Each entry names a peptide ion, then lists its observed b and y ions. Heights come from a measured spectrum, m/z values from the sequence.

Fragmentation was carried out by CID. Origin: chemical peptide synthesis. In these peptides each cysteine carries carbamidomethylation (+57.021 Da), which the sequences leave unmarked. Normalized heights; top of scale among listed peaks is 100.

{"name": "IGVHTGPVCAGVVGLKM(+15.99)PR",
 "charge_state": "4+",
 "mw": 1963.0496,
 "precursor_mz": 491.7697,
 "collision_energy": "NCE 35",
 "masses": [171.113, 175.119, 183.106, 204.124, 210.107, 270.181, 272.172, 274.155, 283.158, 330.697, 331.685, 348.539, 359.207, 381.219, 401.883, 407.240, 408.742, 419.207, 458.276, 461.234, 467.256, 486.787, 515.957, 519.946, 522.305, 525.263, 547.302, 565.309, 565.633, 574.798, 597.320, 602.320, 617.662, 624.332, 651.855, 652.843, 660.386, 662.362, 700.381, 709.385, 717.408, 728.892, 761.430, 773.432, 779.416, 816.476, 846.950, 895.476, 915.544, 921.461, 925.990, 972.566, 992.498, 1043.603, 1049.520, 1247.656],
 "heights": [1, 1, 1, 1, 1, 1, 2, 1, 1, 1, 6, 2, 5, 13, 35, 3, 8, 3, 3, 20, 8, 10, 1, 4, 50, 1, 4, 6, 6, 1, 2, 100, 45, 2, 9, 6, 1, 2, 4, 1, 3, 2, 12, 1, 2, 1, 1, 1, 1, 1, 1, 1, 1, 1, 1, 1],
 "assignment": ["b2+", "y1+", "y4+++", "b4++", "y3++", "b3+", "y2+", "y4++", "b6++", "y5++", "b7++", "y10+++", "y6++", "b8++", "y11+++", "b4+", "y7++", "y3+", "y8++", "b9++", "y13+++", "y9++", "b16+++", "y15+++", "y10++", "b11++", "y4+", "b6+", "y16+++", "b12++", "b18+++", "y11++", "y18+++", "b13++", "y12++", "b14++", "y5+", "b7+", "y13++", "b15++", "y6+", "y14++", "b8+", "b16++", "y15++", "y7+", "b17++", "b18++", "y8+", "b9+", "y18++", "y9+", "b10+", "y10+", "b11+", "b13+"]}

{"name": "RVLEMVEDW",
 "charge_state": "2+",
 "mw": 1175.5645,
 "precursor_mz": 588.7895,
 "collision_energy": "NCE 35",
 "masses": [205.097, 256.177, 315.176, 320.124, 364.710, 369.261, 429.231, 449.167, 486.745, 498.303, 548.235, 629.344, 679.276, 728.412, 808.318, 857.455, 921.402, 972.482, 1020.471],
 "heights": [55, 3, 2, 54, 1, 14, 3, 37, 44, 19, 20, 25, 13, 79, 8, 74, 3, 100, 1],
 "assignment": ["y1+", "b2+", "b5++", "y2+", "b6++", "b3+", "b7++", "y3+", "b8++", "b4+", "y4+", "b5+", "y5+", "b6+", "y6+", "b7+", "y7+", "b8+", "y8+"]}

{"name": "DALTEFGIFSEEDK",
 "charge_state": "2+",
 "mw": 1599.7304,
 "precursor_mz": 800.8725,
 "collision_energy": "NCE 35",
 "masses": [262.140, 300.155, 391.182, 401.203, 434.208, 520.225, 530.246, 536.253, 600.775, 607.257, 651.298, 677.314, 707.840, 734.336, 743.359, 754.325, 847.420, 867.409, 924.431, 994.488, 1071.499, 1081.520, 1200.542, 1210.563, 1301.590, 1339.605, 1414.674, 1454.632],
 "heights": [4, 7, 8, 13, 1, 20, 12, 1, 1, 59, 6, 29, 33, 17, 2, 97, 36, 24, 100, 29, 90, 13, 35, 4, 42, 6, 2, 4],
 "assignment": ["y2+", "b3+", "y3+", "b4+", "y7++", "y4+", "b5+", "y9++", "y10++", "y5+", "y11++", "b6+", "y12++", "b7+", "y13++", "y6+", "b8+", "y7+", "y8+", "b9+", "y9+", "b10+", "y10+", "b11+", "y11+", "b12+", "y12+", "b13+"]}

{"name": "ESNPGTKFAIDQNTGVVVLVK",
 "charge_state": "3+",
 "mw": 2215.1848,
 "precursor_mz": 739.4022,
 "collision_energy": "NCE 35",
 "masses": [217.082, 229.670, 246.181, 279.205, 331.125, 357.250, 359.265, 428.178, 431.209, 458.334, 485.199, 523.269, 557.402, 580.783, 586.247, 586.338, 642.880, 644.812, 656.471, 678.398, 701.833, 713.492, 714.342, 780.868, 814.540, 815.980, 830.402, 861.410, 866.504, 895.015, 928.583, 929.471, 932.447, 943.541, 986.013, 1000.562, 1035.547, 1044.078, 1045.531, 1056.641, 1160.558, 1171.668, 1284.752, 1288.617, 1355.789, 1402.660],
 "heights": [2, 4, 6, 3, 16, 9, 14, 13, 8, 18, 9, 17, 35, 19, 25, 25, 15, 36, 27, 34, 35, 76, 47, 13, 49, 26, 19, 12, 18, 33, 59, 42, 14, 100, 16, 28, 45, 21, 38, 18, 10, 16, 2, 2, 1, 1],
 "assignment": ["b2+", "y4++", "y2+", "y5++", "b3+", "y7++", "y3+", "b4+", "b8++", "y4+", "b5+", "b10++", "y5+", "b11++", "b6+", "y11++", "y12++", "b12++", "y6+", "y13++", "b13++", "y7+", "b7+", "b15++", "y8+", "y15++", "b16++", "b8+", "y16++", "y17++", "y9+", "b18++", "b9+", "y18++", "b19++", "y19++", "b20++", "y20++", "b10+", "y10+", "b11+", "y11+", "y12+", "b12+", "y13+", "b13+"]}

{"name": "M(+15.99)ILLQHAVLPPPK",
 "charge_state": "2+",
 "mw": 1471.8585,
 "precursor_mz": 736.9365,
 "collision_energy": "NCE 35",
 "masses": [244.166, 261.127, 325.715, 341.218, 361.234, 374.211, 412.228, 438.271, 461.763, 487.295, 493.793, 518.305, 550.335, 551.355, 566.831, 606.877, 615.353, 615.357, 650.424, 663.419, 663.884, 721.461, 752.412, 823.449, 858.520, 922.518, 986.578, 1035.602, 1099.662, 1132.655, 1212.746, 1229.708, 1325.830, 1326.760],
 "heights": [5, 6, 1, 21, 1, 14, 2, 78, 3, 4, 1, 3, 3, 17, 6, 18, 7, 7, 6, 4, 4, 15, 5, 7, 32, 24, 21, 100, 18, 7, 9, 3, 2, 1],
 "assignment": ["y2+", "b2+", "y6++", "y3+", "y7++", "b3+", "b7++", "y4+", "b8++", "b4+", "y9++", "b9++", "y10++", "y5+", "b10++", "y11++", "b5+", "b11++", "y6+", "y12++", "b12++", "y7+", "b6+", "b7+", "y8+", "b8+", "y9+", "b9+", "y10+", "b10+", "y11+", "b11+", "y12+", "b12+"]}

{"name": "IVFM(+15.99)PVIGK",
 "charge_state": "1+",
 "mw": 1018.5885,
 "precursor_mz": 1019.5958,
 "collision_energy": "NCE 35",
 "masses": [317.218, 360.228, 416.287, 507.264, 513.340, 604.316, 660.375, 703.385, 807.443, 816.469, 873.490, 906.512],
 "heights": [7, 5, 1, 27, 100, 17, 13, 43, 37, 61, 17, 5],
 "assignment": ["y3+", "b3+", "y4+", "b4+", "y5+", "b5+", "y6+", "b6+", "y7+", "b7+", "b8+", "y8+"]}

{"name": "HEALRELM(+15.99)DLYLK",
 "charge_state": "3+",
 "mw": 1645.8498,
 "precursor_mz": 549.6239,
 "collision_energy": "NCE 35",
 "masses": [212.134, 226.119, 260.197, 267.109, 304.169, 326.189, 338.146, 368.690, 423.260, 425.233, 451.230, 456.249, 520.770, 536.344, 556.264, 598.821, 607.331, 612.806, 651.371, 655.363, 690.881, 694.337, 736.374, 750.879, 755.403, 798.407, 849.458, 911.491, 1040.533, 1111.520, 1224.604],
 "heights": [2, 4, 19, 23, 5, 4, 8, 3, 12, 10, 7, 29, 6, 48, 33, 25, 1, 78, 6, 14, 99, 97, 5, 20, 100, 5, 4, 4, 2, 1, 1],
 "assignment": ["y3++", "b4++", "y2+", "b2+", "b5++", "y5++", "b3+", "b6++", "y3+", "b7++", "b4+", "y7++", "y8++", "y4+", "b9++", "y9++", "b5+", "b10++", "y5+", "y10++", "y11++", "b11++", "b6+", "b12++", "y12++", "y6+", "b7+", "y7+", "y8+", "b9+", "b10+"]}